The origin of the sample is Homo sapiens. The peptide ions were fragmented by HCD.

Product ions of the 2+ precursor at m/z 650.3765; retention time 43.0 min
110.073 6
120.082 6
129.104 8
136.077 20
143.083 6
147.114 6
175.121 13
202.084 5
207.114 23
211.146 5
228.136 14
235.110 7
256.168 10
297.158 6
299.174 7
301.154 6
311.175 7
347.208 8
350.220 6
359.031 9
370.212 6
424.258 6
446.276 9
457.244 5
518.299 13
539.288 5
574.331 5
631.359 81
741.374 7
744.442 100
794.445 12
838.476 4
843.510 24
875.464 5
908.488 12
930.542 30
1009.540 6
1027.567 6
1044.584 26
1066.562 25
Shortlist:
#1 AALNSVIGQVTAR - very high, 99%
Modified residues: none | Theoretical neutral mass: 1298.7306 Da | Mass error: +6.0 ppm | Intensity explained: 65% | Cleavages seen: 10 of 12 | Species: Homo sapiens | Observed mass: 1298.738 Da | Order not fixed by the main ion series: T11-A12
Explained peaks: 175.121: y1, 347.208: y3, 446.276: y4, 574.331: y5, 631.359: y6, 744.442: y7, 843.510: y8, 930.542: y9, 1044.584: y10, 143.083: b2, 256.168: b3, 370.212: b4, 457.244: b5, 1027.567: y10-NH3, 539.288: b6-NH3, 202.084: internal NS, 228.136: internal LN, 299.174: internal ALN, 301.154: internal NSV